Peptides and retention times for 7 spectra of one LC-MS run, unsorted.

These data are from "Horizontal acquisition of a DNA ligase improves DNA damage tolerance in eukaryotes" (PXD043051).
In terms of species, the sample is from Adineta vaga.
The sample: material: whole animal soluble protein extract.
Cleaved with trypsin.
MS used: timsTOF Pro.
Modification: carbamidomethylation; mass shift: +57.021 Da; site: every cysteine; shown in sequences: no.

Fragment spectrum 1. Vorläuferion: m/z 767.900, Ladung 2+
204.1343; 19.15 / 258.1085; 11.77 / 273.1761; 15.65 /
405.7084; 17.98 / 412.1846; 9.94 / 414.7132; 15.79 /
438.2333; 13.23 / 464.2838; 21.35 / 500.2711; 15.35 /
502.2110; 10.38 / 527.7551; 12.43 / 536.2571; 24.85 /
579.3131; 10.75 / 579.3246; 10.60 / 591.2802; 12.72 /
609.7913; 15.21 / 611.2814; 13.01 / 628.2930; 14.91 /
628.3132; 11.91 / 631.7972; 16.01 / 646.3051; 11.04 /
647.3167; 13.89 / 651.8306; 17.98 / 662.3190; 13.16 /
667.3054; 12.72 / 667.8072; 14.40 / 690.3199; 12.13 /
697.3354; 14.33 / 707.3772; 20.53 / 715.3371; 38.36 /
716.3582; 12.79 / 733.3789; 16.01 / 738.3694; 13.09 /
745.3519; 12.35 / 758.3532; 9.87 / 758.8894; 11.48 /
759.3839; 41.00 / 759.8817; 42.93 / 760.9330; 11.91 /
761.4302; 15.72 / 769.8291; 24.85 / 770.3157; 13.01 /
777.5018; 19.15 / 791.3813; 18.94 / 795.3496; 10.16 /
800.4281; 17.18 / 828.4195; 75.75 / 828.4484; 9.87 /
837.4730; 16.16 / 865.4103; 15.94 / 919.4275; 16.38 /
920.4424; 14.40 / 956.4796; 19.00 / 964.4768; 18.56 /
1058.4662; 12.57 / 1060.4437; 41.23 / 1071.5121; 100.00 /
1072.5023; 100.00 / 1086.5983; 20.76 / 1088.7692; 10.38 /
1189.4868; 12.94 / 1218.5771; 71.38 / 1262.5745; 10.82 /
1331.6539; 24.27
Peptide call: RVENESLQDFIGK (prob. 0.99)
Labelled peaks:
204.1343; 19.15 y2 / 258.1085; 11.77 n/a / 273.1761; 15.65 n/a /
405.7084; 17.98 b7-18^2 / 412.1846; 9.94 n/a / 414.7132; 15.79 b7^2 /
438.2333; 13.23 n/a / 464.2838; 21.35 y4 / 500.2711; 15.35 n/a /
502.2110; 10.38 n/a / 527.7551; 12.43 n/a / 536.2571; 24.85 b9^2 /
579.3131; 10.75 y5 / 579.3246; 10.60 n/a / 591.2802; 12.72 n/a /
609.7913; 15.21 b10^2 / 611.2814; 13.01 b5-17 / 628.2930; 14.91 n/a /
628.3132; 11.91 b5 / 631.7972; 16.01 y11-17^2 / 646.3051; 11.04 n/a /
647.3167; 13.89 n/a / 651.8306; 17.98 n/a / 662.3190; 13.16 n/a /
667.3054; 12.72 n/a / 667.8072; 14.40 n/a / 690.3199; 12.13 n/a /
697.3354; 14.33 b6-18 / 707.3772; 20.53 y6 / 715.3371; 38.36 b6 /
716.3582; 12.79 n/a / 733.3789; 16.01 n/a / 738.3694; 13.09 n/a /
745.3519; 12.35 n/a / 758.3532; 9.87 n/a / 758.8894; 11.48 p-18^2 /
759.3839; 41.00 p-17^2 / 759.8817; 42.93 p-17^2 iso1 / 760.9330; 11.91 n/a /
761.4302; 15.72 n/a / 769.8291; 24.85 n/a / 770.3157; 13.01 n/a /
777.5018; 19.15 n/a / 791.3813; 18.94 n/a / 795.3496; 10.16 n/a /
800.4281; 17.18 a7 / 828.4195; 75.75 b7 / 828.4484; 9.87 n/a /
837.4730; 16.16 n/a / 865.4103; 15.94 n/a / 919.4275; 16.38 n/a /
920.4424; 14.40 n/a / 956.4796; 19.00 b8 / 964.4768; 18.56 n/a /
1058.4662; 12.57 n/a / 1060.4437; 41.23 n/a / 1071.5121; 100.00 b9 /
1072.5023; 100.00 n/a / 1086.5983; 20.76 n/a / 1088.7692; 10.38 n/a /
1189.4868; 12.94 n/a / 1218.5771; 71.38 b10 / 1262.5745; 10.82 n/a /
1331.6539; 24.27 b11
RT: 43.2 min

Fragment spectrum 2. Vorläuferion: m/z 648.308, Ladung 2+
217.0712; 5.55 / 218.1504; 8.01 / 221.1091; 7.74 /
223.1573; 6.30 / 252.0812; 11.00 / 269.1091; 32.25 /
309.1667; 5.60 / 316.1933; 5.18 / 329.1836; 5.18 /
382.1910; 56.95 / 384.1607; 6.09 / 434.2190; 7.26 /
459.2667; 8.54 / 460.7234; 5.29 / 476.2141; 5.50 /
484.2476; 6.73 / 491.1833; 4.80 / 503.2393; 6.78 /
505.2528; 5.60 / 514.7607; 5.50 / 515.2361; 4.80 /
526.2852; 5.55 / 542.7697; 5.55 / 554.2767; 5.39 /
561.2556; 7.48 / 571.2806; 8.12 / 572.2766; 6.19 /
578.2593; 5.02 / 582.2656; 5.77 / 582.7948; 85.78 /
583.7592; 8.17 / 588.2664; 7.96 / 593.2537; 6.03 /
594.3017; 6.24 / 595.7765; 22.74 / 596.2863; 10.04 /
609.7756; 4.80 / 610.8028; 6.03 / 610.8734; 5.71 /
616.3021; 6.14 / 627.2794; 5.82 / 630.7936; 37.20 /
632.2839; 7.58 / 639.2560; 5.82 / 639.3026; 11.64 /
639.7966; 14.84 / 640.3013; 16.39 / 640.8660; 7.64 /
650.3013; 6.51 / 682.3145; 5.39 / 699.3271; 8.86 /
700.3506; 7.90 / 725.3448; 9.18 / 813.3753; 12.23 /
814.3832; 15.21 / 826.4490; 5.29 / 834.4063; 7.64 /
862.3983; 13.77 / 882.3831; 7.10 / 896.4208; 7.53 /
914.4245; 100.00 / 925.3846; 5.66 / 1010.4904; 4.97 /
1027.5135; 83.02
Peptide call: MHLTNQHMQR (prob. 0.99)
Labelled peaks:
217.0712; 5.55 n/a / 218.1504; 8.01 n/a / 221.1091; 7.74 n/a /
223.1573; 6.30 n/a / 252.0812; 11.00 n/a / 269.1091; 32.25 b2 /
309.1667; 5.60 n/a / 316.1933; 5.18 n/a / 329.1836; 5.18 int(LTN) /
382.1910; 56.95 b3 / 384.1607; 6.09 n/a / 434.2190; 7.26 y3 /
459.2667; 8.54 n/a / 460.7234; 5.29 n/a / 476.2141; 5.50 n/a /
484.2476; 6.73 n/a / 491.1833; 4.80 n/a / 503.2393; 6.78 n/a /
505.2528; 5.60 y8-18^2 / 514.7607; 5.50 n/a / 515.2361; 4.80 n/a /
526.2852; 5.55 n/a / 542.7697; 5.55 n/a / 554.2767; 5.39 n/a /
561.2556; 7.48 b9^2 / 571.2806; 8.12 y4 / 572.2766; 6.19 n/a /
578.2593; 5.02 n/a / 582.2656; 5.77 n/a / 582.7948; 85.78 y9^2 /
583.7592; 8.17 n/a / 588.2664; 7.96 n/a / 593.2537; 6.03 n/a /
594.3017; 6.24 n/a / 595.7765; 22.74 n/a / 596.2863; 10.04 n/a /
609.7756; 4.80 n/a / 610.8028; 6.03 n/a / 610.8734; 5.71 n/a /
616.3021; 6.14 n/a / 627.2794; 5.82 n/a / 630.7936; 37.20 n/a /
632.2839; 7.58 n/a / 639.2560; 5.82 n/a / 639.3026; 11.64 p-18^2 /
639.7966; 14.84 p-17^2 / 640.3013; 16.39 p-17^2 iso1 / 640.8660; 7.64 n/a /
650.3013; 6.51 n/a / 682.3145; 5.39 y5-17 / 699.3271; 8.86 y5 /
700.3506; 7.90 n/a / 725.3448; 9.18 b6 / 813.3753; 12.23 y6 /
814.3832; 15.21 n/a / 826.4490; 5.29 n/a / 834.4063; 7.64 a7 /
862.3983; 13.77 b7 / 882.3831; 7.10 n/a / 896.4208; 7.53 y7-18 /
914.4245; 100.00 y7 / 925.3846; 5.66 n/a / 1010.4904; 4.97 y8-17 /
1027.5135; 83.02 y8
RT: 3.4 min

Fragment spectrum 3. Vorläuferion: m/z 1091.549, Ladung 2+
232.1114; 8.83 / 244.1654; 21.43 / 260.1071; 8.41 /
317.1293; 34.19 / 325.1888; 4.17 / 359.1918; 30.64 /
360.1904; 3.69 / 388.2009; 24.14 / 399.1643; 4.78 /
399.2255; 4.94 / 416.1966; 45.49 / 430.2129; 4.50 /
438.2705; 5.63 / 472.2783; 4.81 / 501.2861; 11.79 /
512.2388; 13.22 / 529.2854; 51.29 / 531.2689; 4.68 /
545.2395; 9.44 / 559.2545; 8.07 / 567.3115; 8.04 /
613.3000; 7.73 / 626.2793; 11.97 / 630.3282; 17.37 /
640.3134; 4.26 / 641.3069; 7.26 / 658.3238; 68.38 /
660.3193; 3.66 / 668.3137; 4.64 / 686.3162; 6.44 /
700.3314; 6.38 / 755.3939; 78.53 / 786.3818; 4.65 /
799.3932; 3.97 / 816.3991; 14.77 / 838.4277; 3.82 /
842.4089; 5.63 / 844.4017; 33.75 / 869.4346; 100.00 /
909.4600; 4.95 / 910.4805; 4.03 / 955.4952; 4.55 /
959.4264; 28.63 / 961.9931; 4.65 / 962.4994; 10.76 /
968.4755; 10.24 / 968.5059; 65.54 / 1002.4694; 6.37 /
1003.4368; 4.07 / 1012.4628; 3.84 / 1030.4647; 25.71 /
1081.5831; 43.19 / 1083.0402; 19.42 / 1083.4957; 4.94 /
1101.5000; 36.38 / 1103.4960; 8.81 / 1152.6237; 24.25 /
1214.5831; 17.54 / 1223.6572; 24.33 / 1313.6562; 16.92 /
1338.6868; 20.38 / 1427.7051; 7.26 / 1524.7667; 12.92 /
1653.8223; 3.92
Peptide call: CVGVLEWDAAIVNPEGIDPK (prob. 0.99)
Labelled peaks:
232.1114; 8.83 a2 / 244.1654; 21.43 y2 / 260.1071; 8.41 b2 /
317.1293; 34.19 b3 / 325.1888; 4.17 n/a / 359.1918; 30.64 y3 /
360.1904; 3.69 n/a / 388.2009; 24.14 a4 / 399.1643; 4.78 n/a /
399.2255; 4.94 int(GVLE) / 416.1966; 45.49 b4 / 430.2129; 4.50 n/a /
438.2705; 5.63 n/a / 472.2783; 4.81 y4 / 501.2861; 11.79 a5 /
512.2388; 13.22 int(PEGID) / 529.2854; 51.29 b5 / 531.2689; 4.68 n/a /
545.2395; 9.44 n/a / 559.2545; 8.07 n/a / 567.3115; 8.04 n/a /
613.3000; 7.73 n/a / 626.2793; 11.97 n/a / 630.3282; 17.37 a6 /
640.3134; 4.26 b6-18 / 641.3069; 7.26 y6-17 / 658.3238; 68.38 b6 /
660.3193; 3.66 n/a / 668.3137; 4.64 n/a / 686.3162; 6.44 n/a /
700.3314; 6.38 n/a / 755.3939; 78.53 y7 / 786.3818; 4.65 n/a /
799.3932; 3.97 n/a / 816.3991; 14.77 n/a / 838.4277; 3.82 n/a /
842.4089; 5.63 n/a / 844.4017; 33.75 b7 / 869.4346; 100.00 y8 /
909.4600; 4.95 n/a / 910.4805; 4.03 n/a / 955.4952; 4.55 n/a /
959.4264; 28.63 b8 / 961.9931; 4.65 y18^2 / 962.4994; 10.76 n/a /
968.4755; 10.24 n/a / 968.5059; 65.54 y9 / 1002.4694; 6.37 a9 /
1003.4368; 4.07 n/a / 1012.4628; 3.84 b9-18 / 1030.4647; 25.71 b9 /
1081.5831; 43.19 y10 / 1083.0402; 19.42 p-17^2 / 1083.4957; 4.94 b10-18 /
1101.5000; 36.38 b10 / 1103.4960; 8.81 n/a / 1152.6237; 24.25 y11 /
1214.5831; 17.54 b11 / 1223.6572; 24.33 y12 / 1313.6562; 16.92 b12 /
1338.6868; 20.38 y13 / 1427.7051; 7.26 b13 / 1524.7667; 12.92 b14 /
1653.8223; 3.92 n/a
RT: 86.2 min

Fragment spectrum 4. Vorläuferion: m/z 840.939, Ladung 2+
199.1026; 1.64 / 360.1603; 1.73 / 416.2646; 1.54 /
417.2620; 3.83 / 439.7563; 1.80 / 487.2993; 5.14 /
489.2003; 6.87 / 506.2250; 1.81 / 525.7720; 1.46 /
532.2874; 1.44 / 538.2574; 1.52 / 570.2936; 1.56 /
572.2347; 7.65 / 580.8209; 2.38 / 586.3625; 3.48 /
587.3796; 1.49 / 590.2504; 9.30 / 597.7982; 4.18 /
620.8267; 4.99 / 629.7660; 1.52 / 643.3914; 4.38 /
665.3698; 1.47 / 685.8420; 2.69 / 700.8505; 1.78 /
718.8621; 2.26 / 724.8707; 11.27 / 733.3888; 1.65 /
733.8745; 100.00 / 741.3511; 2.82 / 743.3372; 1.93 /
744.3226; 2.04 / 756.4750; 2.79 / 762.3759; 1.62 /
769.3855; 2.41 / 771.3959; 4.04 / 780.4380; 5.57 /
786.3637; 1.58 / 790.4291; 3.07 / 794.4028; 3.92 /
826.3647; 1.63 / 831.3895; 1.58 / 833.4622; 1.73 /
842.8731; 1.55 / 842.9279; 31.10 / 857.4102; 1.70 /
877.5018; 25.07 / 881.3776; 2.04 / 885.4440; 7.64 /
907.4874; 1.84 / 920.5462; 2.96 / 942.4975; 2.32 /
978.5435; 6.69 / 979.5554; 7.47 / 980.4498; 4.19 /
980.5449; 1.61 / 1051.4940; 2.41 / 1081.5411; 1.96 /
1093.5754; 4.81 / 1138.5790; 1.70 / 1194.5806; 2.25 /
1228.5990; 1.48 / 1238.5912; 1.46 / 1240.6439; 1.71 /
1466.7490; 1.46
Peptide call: TIPEFDTPGHVAALGR (prob. 0.98)
Labelled peaks:
199.1026; 1.64 n/a / 360.1603; 1.73 n/a / 416.2646; 1.54 y4 /
417.2620; 3.83 n/a / 439.7563; 1.80 n/a / 487.2993; 5.14 y5 /
489.2003; 6.87 int(PEFD) / 506.2250; 1.81 n/a / 525.7720; 1.46 n/a /
532.2874; 1.44 n/a / 538.2574; 1.52 n/a / 570.2936; 1.56 b5-18 /
572.2347; 7.65 n/a / 580.8209; 2.38 n/a / 586.3625; 3.48 y6 /
587.3796; 1.49 n/a / 590.2504; 9.30 int(PEFDT) / 597.7982; 4.18 b11^2 /
620.8267; 4.99 y12^2 / 629.7660; 1.52 n/a / 643.3914; 4.38 n/a /
665.3698; 1.47 n/a / 685.8420; 2.69 n/a / 700.8505; 1.78 n/a /
718.8621; 2.26 n/a / 724.8707; 11.27 y14-18^2 / 733.3888; 1.65 n/a /
733.8745; 100.00 y14^2 / 741.3511; 2.82 n/a / 743.3372; 1.93 n/a /
744.3226; 2.04 n/a / 756.4750; 2.79 n/a / 762.3759; 1.62 n/a /
769.3855; 2.41 n/a / 771.3959; 4.04 n/a / 780.4380; 5.57 y8 /
786.3637; 1.58 b7-18 / 790.4291; 3.07 y15^2 / 794.4028; 3.92 n/a /
826.3647; 1.63 n/a / 831.3895; 1.58 n/a / 833.4622; 1.73 n/a /
842.8731; 1.55 n/a / 842.9279; 31.10 n/a / 857.4102; 1.70 n/a /
877.5018; 25.07 y9 / 881.3776; 2.04 n/a / 885.4440; 7.64 n/a /
907.4874; 1.84 n/a / 920.5462; 2.96 n/a / 942.4975; 2.32 n/a /
978.5435; 6.69 y10 / 979.5554; 7.47 y10 iso1 / 980.4498; 4.19 n/a /
980.5449; 1.61 n/a / 1051.4940; 2.41 n/a / 1081.5411; 1.96 n/a /
1093.5754; 4.81 y11 / 1138.5790; 1.70 n/a / 1194.5806; 2.25 b11 /
1228.5990; 1.48 n/a / 1238.5912; 1.46 n/a / 1240.6439; 1.71 y12 /
1466.7490; 1.46 y14
RT: 52.7 min

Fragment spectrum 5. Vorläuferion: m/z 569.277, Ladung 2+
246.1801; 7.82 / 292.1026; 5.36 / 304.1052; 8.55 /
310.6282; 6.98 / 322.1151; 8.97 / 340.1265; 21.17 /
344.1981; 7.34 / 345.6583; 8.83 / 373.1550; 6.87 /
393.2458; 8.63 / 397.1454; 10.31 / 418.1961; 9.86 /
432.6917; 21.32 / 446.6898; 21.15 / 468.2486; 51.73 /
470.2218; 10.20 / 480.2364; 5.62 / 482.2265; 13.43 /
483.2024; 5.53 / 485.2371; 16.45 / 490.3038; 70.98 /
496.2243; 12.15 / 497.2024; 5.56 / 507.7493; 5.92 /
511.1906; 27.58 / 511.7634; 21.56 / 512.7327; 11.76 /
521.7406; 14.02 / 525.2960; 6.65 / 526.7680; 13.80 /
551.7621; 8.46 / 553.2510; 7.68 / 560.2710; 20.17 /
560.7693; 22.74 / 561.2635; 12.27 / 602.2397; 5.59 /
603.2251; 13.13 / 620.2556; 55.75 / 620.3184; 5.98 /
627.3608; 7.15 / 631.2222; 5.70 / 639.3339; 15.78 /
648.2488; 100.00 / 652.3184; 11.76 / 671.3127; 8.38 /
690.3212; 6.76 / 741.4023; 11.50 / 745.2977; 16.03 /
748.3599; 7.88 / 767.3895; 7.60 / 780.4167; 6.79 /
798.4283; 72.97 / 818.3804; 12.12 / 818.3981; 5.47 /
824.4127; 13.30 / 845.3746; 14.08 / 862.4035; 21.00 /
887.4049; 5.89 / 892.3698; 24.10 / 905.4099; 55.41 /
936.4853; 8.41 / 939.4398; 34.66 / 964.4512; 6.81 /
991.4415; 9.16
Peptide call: DSHGNHPFVK (prob. 0.99)
Labelled peaks:
246.1801; 7.82 y2 / 292.1026; 5.36 n/a / 304.1052; 8.55 n/a /
310.6282; 6.98 n/a / 322.1151; 8.97 b3-18 / 340.1265; 21.17 b3 /
344.1981; 7.34 int(PFV) / 345.6583; 8.83 n/a / 373.1550; 6.87 b7^2 /
393.2458; 8.63 y3 / 397.1454; 10.31 b4 / 418.1961; 9.86 n/a /
432.6917; 21.32 n/a / 446.6898; 21.15 b8^2 / 468.2486; 51.73 y8^2 /
470.2218; 10.20 n/a / 480.2364; 5.62 n/a / 482.2265; 13.43 n/a /
483.2024; 5.53 n/a / 485.2371; 16.45 n/a / 490.3038; 70.98 y4 /
496.2243; 12.15 b9^2 / 497.2024; 5.56 n/a / 507.7493; 5.92 n/a /
511.1906; 27.58 b5 / 511.7634; 21.56 y9^2 / 512.7327; 11.76 n/a /
521.7406; 14.02 n/a / 525.2960; 6.65 n/a / 526.7680; 13.80 n/a /
551.7621; 8.46 n/a / 553.2510; 7.68 n/a / 560.2710; 20.17 p-18^2 /
560.7693; 22.74 p-17^2 / 561.2635; 12.27 n/a / 602.2397; 5.59 n/a /
603.2251; 13.13 n/a / 620.2556; 55.75 a6 / 620.3184; 5.98 n/a /
627.3608; 7.15 y5 / 631.2222; 5.70 b6-17 / 639.3339; 15.78 n/a /
648.2488; 100.00 b6 / 652.3184; 11.76 n/a / 671.3127; 8.38 n/a /
690.3212; 6.76 n/a / 741.4023; 11.50 y6 / 745.2977; 16.03 b7 /
748.3599; 7.88 n/a / 767.3895; 7.60 n/a / 780.4167; 6.79 n/a /
798.4283; 72.97 y7 / 818.3804; 12.12 n/a / 818.3981; 5.47 n/a /
824.4127; 13.30 n/a / 845.3746; 14.08 n/a / 862.4035; 21.00 n/a /
887.4049; 5.89 n/a / 892.3698; 24.10 b8 / 905.4099; 55.41 n/a /
936.4853; 8.41 n/a / 939.4398; 34.66 n/a / 964.4512; 6.81 n/a /
991.4415; 9.16 b9
RT: 2.8 min

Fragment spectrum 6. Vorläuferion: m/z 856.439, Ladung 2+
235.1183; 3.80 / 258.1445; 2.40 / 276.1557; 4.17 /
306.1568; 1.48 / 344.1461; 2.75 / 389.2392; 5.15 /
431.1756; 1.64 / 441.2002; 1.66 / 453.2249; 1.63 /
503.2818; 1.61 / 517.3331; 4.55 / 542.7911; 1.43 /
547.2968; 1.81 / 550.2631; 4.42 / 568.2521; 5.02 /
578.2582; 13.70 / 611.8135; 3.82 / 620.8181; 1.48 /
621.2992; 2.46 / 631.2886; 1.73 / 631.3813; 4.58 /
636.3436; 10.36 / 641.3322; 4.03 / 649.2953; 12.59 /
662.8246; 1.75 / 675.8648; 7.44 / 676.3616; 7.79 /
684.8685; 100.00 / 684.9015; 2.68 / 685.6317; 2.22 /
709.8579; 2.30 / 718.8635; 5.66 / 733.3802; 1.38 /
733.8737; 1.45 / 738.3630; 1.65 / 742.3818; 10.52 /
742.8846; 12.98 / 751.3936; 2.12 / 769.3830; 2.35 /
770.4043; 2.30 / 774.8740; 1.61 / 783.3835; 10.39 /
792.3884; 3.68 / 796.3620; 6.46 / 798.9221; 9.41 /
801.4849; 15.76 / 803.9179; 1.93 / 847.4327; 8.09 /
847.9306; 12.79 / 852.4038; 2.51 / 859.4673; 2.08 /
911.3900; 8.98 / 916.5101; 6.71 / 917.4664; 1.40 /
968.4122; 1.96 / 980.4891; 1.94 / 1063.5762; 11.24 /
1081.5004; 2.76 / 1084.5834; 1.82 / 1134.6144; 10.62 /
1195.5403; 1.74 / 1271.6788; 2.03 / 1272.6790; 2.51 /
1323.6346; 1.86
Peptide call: DIDPHAFDGLNKLEK (prob. 0.99)
Labelled peaks:
235.1183; 3.80 int(PH) / 258.1445; 2.40 y2-18 / 276.1557; 4.17 y2 /
306.1568; 1.48 int(PHA) / 344.1461; 2.75 b3 / 389.2392; 5.15 y3 /
431.1756; 1.64 n/a / 441.2002; 1.66 b4 / 453.2249; 1.63 int(PHAF) /
503.2818; 1.61 n/a / 517.3331; 4.55 y4 / 542.7911; 1.43 n/a /
547.2968; 1.81 n/a / 550.2631; 4.42 a5 / 568.2521; 5.02 int(PHAFD) /
578.2582; 13.70 b5 / 611.8135; 3.82 n/a / 620.8181; 1.48 n/a /
621.2992; 2.46 a6 / 631.2886; 1.73 b6-18 / 631.3813; 4.58 y5 /
636.3436; 10.36 y11^2 / 641.3322; 4.03 n/a / 649.2953; 12.59 b6 /
662.8246; 1.75 n/a / 675.8648; 7.44 y12-18^2 / 676.3616; 7.79 y12-17^2 /
684.8685; 100.00 y12^2 / 684.9015; 2.68 n/a / 685.6317; 2.22 n/a /
709.8579; 2.30 b13-18^2 / 718.8635; 5.66 b13^2 / 733.3802; 1.38 y13-18^2 /
733.8737; 1.45 y13-17^2 / 738.3630; 1.65 n/a / 742.3818; 10.52 y13^2 /
742.8846; 12.98 y13^2 iso1 / 751.3936; 2.12 n/a / 769.3830; 2.35 n/a /
770.4043; 2.30 n/a / 774.8740; 1.61 b14-17^2 / 783.3835; 10.39 b14^2 /
792.3884; 3.68 n/a / 796.3620; 6.46 b7 / 798.9221; 9.41 y14^2 /
801.4849; 15.76 y7 / 803.9179; 1.93 n/a / 847.4327; 8.09 p-18^2 /
847.9306; 12.79 p-17^2 / 852.4038; 2.51 n/a / 859.4673; 2.08 n/a /
911.3900; 8.98 b8 / 916.5101; 6.71 y8 / 917.4664; 1.40 n/a /
968.4122; 1.96 b9 / 980.4891; 1.94 n/a / 1063.5762; 11.24 y9 /
1081.5004; 2.76 b10 / 1084.5834; 1.82 n/a / 1134.6144; 10.62 y10 /
1195.5403; 1.74 b11 / 1271.6788; 2.03 y11 / 1272.6790; 2.51 y11 iso1 /
1323.6346; 1.86 b12
RT: 53.4 min

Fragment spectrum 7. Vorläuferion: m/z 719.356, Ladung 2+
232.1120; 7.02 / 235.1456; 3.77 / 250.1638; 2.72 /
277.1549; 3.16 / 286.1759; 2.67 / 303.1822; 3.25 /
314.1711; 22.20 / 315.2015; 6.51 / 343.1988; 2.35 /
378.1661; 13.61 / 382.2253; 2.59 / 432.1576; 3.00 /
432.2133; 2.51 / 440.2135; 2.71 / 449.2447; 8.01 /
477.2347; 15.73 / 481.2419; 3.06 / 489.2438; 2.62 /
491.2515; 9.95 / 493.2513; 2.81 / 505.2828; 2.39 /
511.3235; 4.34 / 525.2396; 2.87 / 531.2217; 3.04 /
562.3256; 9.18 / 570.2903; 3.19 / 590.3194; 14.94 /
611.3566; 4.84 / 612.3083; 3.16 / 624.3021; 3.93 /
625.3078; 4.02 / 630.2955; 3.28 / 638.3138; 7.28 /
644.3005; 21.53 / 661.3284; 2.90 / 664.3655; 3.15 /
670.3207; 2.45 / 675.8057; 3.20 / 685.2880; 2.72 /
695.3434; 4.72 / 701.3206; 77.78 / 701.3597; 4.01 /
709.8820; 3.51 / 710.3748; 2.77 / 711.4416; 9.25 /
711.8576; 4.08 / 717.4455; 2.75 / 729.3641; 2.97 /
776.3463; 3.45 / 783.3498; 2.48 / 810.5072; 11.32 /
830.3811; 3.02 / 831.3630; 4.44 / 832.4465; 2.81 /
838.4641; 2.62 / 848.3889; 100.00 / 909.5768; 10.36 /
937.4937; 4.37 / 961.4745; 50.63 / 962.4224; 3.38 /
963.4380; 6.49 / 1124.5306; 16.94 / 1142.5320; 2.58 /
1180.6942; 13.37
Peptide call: VDVYIFGPEDGAR (prob. 0.99)
Labelled peaks:
232.1120; 7.02 n/a / 235.1456; 3.77 n/a / 250.1638; 2.72 n/a /
277.1549; 3.16 int(YI) / 286.1759; 2.67 a3 / 303.1822; 3.25 y3 /
314.1711; 22.20 b3 / 315.2015; 6.51 n/a / 343.1988; 2.35 n/a /
378.1661; 13.61 int(DVY) / 382.2253; 2.59 n/a / 432.1576; 3.00 n/a /
432.2133; 2.51 n/a / 440.2135; 2.71 n/a / 449.2447; 8.01 n/a /
477.2347; 15.73 b4 / 481.2419; 3.06 y9^2 / 489.2438; 2.62 n/a /
491.2515; 9.95 int(DVYI) / 493.2513; 2.81 n/a / 505.2828; 2.39 n/a /
511.3235; 4.34 n/a / 525.2396; 2.87 n/a / 531.2217; 3.04 n/a /
562.3256; 9.18 a5 / 570.2903; 3.19 n/a / 590.3194; 14.94 b5 /
611.3566; 4.84 n/a / 612.3083; 3.16 y11^2 / 624.3021; 3.93 n/a /
625.3078; 4.02 n/a / 630.2955; 3.28 n/a / 638.3138; 7.28 n/a /
644.3005; 21.53 y6 / 661.3284; 2.90 n/a / 664.3655; 3.15 n/a /
670.3207; 2.45 n/a / 675.8057; 3.20 n/a / 685.2880; 2.72 n/a /
695.3434; 4.72 n/a / 701.3206; 77.78 y7 / 701.3597; 4.01 n/a /
709.8820; 3.51 n/a / 710.3748; 2.77 n/a / 711.4416; 9.25 n/a /
711.8576; 4.08 n/a / 717.4455; 2.75 n/a / 729.3641; 2.97 n/a /
776.3463; 3.45 n/a / 783.3498; 2.48 n/a / 810.5072; 11.32 n/a /
830.3811; 3.02 y8-18 / 831.3630; 4.44 y8-17 / 832.4465; 2.81 n/a /
838.4641; 2.62 n/a / 848.3889; 100.00 y8 / 909.5768; 10.36 n/a /
937.4937; 4.37 n/a / 961.4745; 50.63 y9 / 962.4224; 3.38 n/a /
963.4380; 6.49 n/a / 1124.5306; 16.94 y10 / 1142.5320; 2.58 n/a /
1180.6942; 13.37 n/a
RT: 63.1 min